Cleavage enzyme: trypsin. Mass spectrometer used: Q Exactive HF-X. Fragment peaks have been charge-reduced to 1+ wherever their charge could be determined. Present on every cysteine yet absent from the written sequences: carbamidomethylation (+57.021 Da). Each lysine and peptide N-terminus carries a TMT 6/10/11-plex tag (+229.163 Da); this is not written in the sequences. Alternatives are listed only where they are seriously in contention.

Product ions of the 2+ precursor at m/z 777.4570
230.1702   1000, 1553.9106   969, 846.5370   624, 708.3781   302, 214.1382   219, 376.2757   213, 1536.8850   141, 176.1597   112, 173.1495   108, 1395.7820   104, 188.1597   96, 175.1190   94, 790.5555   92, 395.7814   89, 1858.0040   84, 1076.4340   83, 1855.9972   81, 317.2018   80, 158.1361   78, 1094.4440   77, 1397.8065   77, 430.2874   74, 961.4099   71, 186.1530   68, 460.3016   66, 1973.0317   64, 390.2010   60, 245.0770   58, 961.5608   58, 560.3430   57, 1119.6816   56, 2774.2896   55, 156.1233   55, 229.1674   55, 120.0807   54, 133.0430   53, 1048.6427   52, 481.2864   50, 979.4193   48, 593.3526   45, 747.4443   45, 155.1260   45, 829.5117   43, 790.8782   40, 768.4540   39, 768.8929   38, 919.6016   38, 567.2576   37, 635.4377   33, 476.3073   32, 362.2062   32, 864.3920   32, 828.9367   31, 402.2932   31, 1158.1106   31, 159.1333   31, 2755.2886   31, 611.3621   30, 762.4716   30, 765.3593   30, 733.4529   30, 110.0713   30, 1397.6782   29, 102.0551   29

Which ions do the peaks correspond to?
cleaved tag	230.1702
precursor	1553.9106
y6	846.5370
b4	708.3781
y1	175.1190
b1	317.2018
b2	430.2874
y7	961.5608
y7^2	481.2864
b3	593.3526
y6-17	829.5117
precursor-18^2	768.4540
a2	402.2932
y5	733.4529

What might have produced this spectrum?
SLYN[Deamidated]LGGSKR
How sure: confident, 99%

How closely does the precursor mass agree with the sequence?
We calculate m/z 777.4562, so the error is +1.0 ppm.